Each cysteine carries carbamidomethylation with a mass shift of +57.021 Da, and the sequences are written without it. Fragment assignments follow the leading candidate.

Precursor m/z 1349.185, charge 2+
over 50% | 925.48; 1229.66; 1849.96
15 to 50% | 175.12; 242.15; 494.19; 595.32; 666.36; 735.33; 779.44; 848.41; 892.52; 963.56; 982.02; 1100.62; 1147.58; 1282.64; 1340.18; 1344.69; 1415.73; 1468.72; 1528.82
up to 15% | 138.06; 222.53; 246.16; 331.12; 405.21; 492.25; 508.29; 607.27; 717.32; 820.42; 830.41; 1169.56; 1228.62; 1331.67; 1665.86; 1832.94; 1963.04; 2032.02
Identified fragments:
175.12 y1
246.16 y2
508.29 y4
595.32 y5
666.36 y6
779.44 y7
892.52 y8
963.56 y9
1100.62 y10
1229.66 y11
1344.69 y12
1415.73 y13
1528.82 y14
1665.86 y15
1849.96 y17
925.48 y17++
1963.04 y18
982.02 y18++
1228.62 y22++
242.15 b2
405.21 b3
492.25 b4
735.33 b6
848.41 b7
1169.56 b10
1282.64 b11
1468.72 b13
2032.02 b18
1832.94 y17-NH3
717.32 b6-H2O
830.41 b7-H2O
820.42 a7
1340.18 prec-H2O++
331.12 internal SQD
494.19 internal YSQD
Likeliest peptide: LQYSQDIPSHLADEHALIASYVAR
Probability correct: 0.99
Mods: none
Calculated mass: 2696.3558 Da
Matched intensity: 93%
Protein match: Dystrobrevin beta (DTNB, O60941)
Organism: Homo sapiens
Order not shown by the fragments: L1-Q2, Q5-D6, P8-S9, Y21-V22

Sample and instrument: Sample origin: Homo sapiens. Experimental condition: material: kidney tissue; method: LC-MS/MS, Q Exactive HF. The protein sample was treated with trypsin for digestion. The experiment used HCD for fragmentation.